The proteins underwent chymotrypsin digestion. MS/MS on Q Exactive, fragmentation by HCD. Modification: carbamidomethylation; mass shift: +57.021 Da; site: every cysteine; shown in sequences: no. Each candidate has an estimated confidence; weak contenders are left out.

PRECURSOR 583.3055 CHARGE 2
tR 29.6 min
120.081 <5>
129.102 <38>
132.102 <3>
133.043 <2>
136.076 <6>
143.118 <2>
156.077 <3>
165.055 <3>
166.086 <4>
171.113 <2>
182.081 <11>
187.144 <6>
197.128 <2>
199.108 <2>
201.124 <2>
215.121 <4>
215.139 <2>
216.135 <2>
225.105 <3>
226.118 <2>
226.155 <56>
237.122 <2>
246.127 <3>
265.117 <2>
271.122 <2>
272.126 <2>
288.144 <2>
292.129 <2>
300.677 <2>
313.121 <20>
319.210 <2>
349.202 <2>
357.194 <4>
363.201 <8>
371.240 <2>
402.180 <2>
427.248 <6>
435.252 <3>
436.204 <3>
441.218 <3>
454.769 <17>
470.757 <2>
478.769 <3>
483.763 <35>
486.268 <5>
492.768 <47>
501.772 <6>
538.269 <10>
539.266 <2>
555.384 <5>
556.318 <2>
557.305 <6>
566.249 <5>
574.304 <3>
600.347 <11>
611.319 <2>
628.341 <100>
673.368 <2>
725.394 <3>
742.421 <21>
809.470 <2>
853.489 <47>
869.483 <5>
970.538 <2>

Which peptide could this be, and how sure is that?
TLRDAAPKMY
Assignment confidence: 99%
Competing matches: none

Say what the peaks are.
immonium Y (136.076); y1 (182.081); a2 (187.144); b2-H2O (197.128); b2 (215.139); int PK (226.155); y2 (313.121); int PKM (357.194); b7(2+) (363.201); b3 (371.240); b8(2+) (427.248); y3 (441.218); b9-H2O(2+) (483.763); b4 (486.268); b9(2+) (492.768); y4 (538.269); b5 (557.305); precursor-H2O(2+) (574.304); a6 (600.347); b6-NH3 (611.319); b6 (628.341); b7 (725.394); b8 (853.489)

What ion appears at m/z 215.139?
The peak at m/z 215.139 is b2: the first 2 residues (TL), charge 1+.

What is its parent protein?
Solute carrier family 25 member 3 (SLC25A3, Q00325), residues 199 to 208.

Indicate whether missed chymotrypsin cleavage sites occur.
Number missed: 1, directly after L2.

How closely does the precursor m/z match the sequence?
The m/z should be 583.3053 in theory, so the error is +0.3 ppm.